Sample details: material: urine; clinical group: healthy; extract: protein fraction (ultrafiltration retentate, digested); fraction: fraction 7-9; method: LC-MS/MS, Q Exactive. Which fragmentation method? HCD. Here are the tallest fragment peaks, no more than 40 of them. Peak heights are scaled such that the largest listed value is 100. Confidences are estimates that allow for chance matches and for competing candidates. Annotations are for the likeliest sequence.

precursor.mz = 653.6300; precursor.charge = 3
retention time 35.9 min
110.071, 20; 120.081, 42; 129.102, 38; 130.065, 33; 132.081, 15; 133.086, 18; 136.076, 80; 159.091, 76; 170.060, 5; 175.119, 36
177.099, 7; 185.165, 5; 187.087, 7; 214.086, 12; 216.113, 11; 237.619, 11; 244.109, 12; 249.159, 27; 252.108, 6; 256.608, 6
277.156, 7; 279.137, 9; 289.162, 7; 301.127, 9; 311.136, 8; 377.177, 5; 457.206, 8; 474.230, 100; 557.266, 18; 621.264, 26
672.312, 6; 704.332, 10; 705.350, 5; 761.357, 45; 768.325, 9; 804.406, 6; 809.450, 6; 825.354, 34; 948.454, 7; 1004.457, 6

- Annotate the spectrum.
  175.12: y(1) +R, 377.18: y(3) +SD, 474.23: y(4) +P, 237.62: y(4)++, 621.26: y(5) +M[+15.9949], 311.14: y(5)++, 768.33: y(6) +F, 825.35: y(7) +G, 277.16: b(2) +YL, 948.45: b(8), 457.21: y(4)-NH3, 557.27: y(5)-CH4SO, 279.14: y(5)-CH4SO++, 704.33: y(6)-CH4SO, 761.36: y(7)-CH4SO, 1004.46: y(9)-CH4SO, 249.16: a(2), 216.11: int(WG-CO), 244.11: int(WG), 301.13: int(NW), 120.08: Imm-F, 136.08: Imm-Y, 159.09: Imm-W

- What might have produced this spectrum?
  YLKNWGEGWGFM[+15.9949]PSDR
Estimated confidence: 0.90

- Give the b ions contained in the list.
  b2 and b8.

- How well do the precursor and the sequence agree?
  Using the theoretical m/z of 653.6333, one obtains an error of -5.1 ppm.